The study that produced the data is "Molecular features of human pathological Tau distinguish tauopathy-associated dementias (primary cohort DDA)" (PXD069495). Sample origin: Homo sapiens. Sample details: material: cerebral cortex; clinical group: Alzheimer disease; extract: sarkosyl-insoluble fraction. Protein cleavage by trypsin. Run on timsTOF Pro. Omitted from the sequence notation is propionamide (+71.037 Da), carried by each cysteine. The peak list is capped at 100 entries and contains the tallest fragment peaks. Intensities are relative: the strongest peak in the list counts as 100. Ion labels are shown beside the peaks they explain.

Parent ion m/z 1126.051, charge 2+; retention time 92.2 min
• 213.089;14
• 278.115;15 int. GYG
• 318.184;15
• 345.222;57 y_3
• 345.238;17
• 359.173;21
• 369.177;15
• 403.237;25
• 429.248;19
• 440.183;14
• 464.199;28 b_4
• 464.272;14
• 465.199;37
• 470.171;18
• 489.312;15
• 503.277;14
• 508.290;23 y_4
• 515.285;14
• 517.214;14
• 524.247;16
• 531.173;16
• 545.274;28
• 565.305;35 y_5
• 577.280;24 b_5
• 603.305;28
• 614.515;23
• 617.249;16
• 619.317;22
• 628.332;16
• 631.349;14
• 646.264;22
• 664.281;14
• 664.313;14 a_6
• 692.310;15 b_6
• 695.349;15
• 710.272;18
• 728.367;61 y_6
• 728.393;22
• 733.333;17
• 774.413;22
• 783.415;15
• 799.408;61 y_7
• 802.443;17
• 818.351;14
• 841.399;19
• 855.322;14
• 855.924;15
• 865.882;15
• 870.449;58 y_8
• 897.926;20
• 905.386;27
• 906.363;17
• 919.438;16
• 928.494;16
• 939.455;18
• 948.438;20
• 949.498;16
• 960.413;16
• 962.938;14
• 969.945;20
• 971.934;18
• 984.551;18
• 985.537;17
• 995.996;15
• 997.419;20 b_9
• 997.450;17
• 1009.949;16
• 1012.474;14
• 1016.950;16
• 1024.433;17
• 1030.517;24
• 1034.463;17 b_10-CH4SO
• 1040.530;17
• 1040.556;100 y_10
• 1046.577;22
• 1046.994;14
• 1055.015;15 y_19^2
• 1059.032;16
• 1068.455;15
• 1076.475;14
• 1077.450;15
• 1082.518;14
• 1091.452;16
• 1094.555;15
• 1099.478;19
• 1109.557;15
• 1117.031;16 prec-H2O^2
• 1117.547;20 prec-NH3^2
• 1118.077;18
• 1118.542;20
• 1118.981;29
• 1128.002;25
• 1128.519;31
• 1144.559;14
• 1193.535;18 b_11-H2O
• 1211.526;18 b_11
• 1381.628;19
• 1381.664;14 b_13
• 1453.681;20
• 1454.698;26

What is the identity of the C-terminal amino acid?
Arginine, R.

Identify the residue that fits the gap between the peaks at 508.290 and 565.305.
Gap: 57.015 | Match: glycine (G) | Residue mass: 57.021

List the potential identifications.
AACFLDSM(ox)ATLGLAAYGYGIR
Estimated probability: 99%
Other candidates: none

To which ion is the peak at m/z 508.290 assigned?
Peak m/z 508.290 -> y_4: the last 4 residues (YGIR), charge 1+.